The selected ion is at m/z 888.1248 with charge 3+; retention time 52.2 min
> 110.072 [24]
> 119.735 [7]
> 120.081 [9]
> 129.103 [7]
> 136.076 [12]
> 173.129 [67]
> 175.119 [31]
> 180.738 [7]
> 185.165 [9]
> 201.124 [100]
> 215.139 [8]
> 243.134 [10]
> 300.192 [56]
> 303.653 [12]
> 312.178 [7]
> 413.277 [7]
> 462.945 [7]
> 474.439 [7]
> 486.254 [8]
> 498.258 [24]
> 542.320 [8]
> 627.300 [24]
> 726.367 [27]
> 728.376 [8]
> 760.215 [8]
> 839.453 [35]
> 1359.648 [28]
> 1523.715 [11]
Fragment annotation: 175.12 [y1 +R] | 312.18 [y2 +H] | 498.26 [y3 +W] | 627.30 [y4 +E] | 726.37 [y5 +V] | 839.45 [y6 +L] | 1359.65 [y11] | 201.12 [b2 +SL] | 300.19 [b3 +V] | 413.28 [b4 +I] | 542.32 [b5 +E] | 173.13 [a2] | 215.14 [internal-IE-CO] | 243.13 [internal-IE] | 486.25 [internal-ELDK] | 110.07 [imm. H] | 136.08 [imm. Y]
Rank 1: SLVIELDKELYGPDNHLVEWHR [near certain]
Modifications: none
Calculated mass: 2661.3551 Da
Precursor mass error: -0.9 ppm
Explained intensity: 84%

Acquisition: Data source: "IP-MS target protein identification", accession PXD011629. Experimental condition: material: SDS-PAGE gel band of immunoprecipitate; treatment: immunoprecipitation with monoclonal antibody; extract: antibody pull-down, in-gel digest. Protein digestion was performed with trypsin. Spectra were acquired by HCD fragmentation.